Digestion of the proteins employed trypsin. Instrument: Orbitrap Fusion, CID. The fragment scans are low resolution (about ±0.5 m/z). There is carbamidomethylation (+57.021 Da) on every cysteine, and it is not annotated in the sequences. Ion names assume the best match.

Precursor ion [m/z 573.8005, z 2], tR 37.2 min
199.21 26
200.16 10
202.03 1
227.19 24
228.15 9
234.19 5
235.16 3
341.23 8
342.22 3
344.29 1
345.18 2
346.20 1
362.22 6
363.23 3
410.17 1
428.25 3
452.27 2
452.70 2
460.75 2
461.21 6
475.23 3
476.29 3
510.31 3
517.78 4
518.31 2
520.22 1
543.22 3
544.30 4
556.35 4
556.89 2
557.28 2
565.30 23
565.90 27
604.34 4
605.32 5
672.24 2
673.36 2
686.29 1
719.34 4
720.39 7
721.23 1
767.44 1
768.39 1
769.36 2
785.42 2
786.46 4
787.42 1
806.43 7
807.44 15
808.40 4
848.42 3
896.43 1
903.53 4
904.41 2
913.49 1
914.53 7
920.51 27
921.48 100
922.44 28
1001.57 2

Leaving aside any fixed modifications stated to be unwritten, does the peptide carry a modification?
No reportable modification.

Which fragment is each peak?
199.21 = a2, 227.19 = b2, 234.19 = y2, 341.23 = b3, 345.18 = y3-NH3, 362.22 = y3, 428.25 = b4, 475.23 = y4, 543.22 = b5, 604.34 = y5, 719.34 = y6, 785.42 = b7, 806.43 = y7, 913.49 = b8, 920.51 = y8

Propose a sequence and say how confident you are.
LINSDEIQSK (prob. 99%)